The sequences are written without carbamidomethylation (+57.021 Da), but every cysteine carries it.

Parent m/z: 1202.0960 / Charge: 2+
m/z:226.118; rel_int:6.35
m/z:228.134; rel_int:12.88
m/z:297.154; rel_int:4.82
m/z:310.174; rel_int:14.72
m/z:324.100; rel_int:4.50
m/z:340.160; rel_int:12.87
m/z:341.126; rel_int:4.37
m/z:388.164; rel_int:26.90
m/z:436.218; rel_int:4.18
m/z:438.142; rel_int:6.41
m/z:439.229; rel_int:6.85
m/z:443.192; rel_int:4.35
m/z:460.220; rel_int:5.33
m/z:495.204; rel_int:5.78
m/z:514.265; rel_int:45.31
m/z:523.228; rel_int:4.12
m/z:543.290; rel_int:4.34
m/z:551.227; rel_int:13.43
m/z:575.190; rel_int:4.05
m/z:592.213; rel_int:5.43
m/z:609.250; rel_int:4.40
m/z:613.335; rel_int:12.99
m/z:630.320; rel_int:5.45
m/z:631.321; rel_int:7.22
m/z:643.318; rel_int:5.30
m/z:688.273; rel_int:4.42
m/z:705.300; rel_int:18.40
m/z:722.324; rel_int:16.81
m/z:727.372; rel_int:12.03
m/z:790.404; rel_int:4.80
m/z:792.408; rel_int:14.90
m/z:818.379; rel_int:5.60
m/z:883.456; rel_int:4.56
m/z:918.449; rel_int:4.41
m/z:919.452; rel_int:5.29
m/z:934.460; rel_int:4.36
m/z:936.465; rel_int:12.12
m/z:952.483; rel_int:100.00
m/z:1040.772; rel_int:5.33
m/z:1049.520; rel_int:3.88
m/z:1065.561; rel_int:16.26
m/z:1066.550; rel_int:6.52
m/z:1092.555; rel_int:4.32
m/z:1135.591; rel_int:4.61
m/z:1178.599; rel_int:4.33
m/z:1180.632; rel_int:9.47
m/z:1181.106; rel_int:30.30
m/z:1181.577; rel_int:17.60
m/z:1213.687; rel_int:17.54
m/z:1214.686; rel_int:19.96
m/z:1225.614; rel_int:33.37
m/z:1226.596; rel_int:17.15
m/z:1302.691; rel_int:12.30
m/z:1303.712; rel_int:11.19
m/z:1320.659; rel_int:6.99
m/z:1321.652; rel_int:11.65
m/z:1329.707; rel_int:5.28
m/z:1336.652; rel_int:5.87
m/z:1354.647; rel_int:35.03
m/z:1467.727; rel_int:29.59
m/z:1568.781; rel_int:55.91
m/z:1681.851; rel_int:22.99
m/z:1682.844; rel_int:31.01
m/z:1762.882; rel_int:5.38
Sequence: LNCYK(+43.01)ITLECLPQNVGFYK
Confidence: 0.99
Other candidates: none found
Molecular formula: C108H167N27O31S2
Monoisotopic mass: 2402.1763 Da
Precursor error: +0.5 ppm
Matched intensity: 68%
Species: Homo sapiens
Precursor neutral mass: 2402.177 Da
Explained peaks: 952.483 (y8), 1568.781 (y13), 514.265 (y4), 1354.647 (y11), 1225.614 (y10), 1682.844 (y14 M+1), 1467.727 (y12), 388.164 (b3), 1681.851 (y14), 705.300 (b5-NH3), 722.324 (b5), 1065.561 (y9), 310.174 (y2), 551.227 (b4), 613.335 (y5), 228.134 (b2), 340.160 (PQN internal), 936.465 (b7), 727.372 (y6), 439.229 (PQNV internal), 438.142 (NCY internal), 226.118 (PQ internal), 1336.652 (y11-H2O), 495.204 (CYK(+43.01) internal), 818.379 (b6-NH3), 643.318 (PQNVGF internal), 919.452 (b7-NH3), 324.100 (CY internal), 918.449 (b7-H2O), 1178.599 (b9), 523.228 (a4)

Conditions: Material from Homo sapiens was analysed. Recorded for this sample: strain: LoVo. The proteins had been digested by trypsin. Fragment ions were generated by HCD.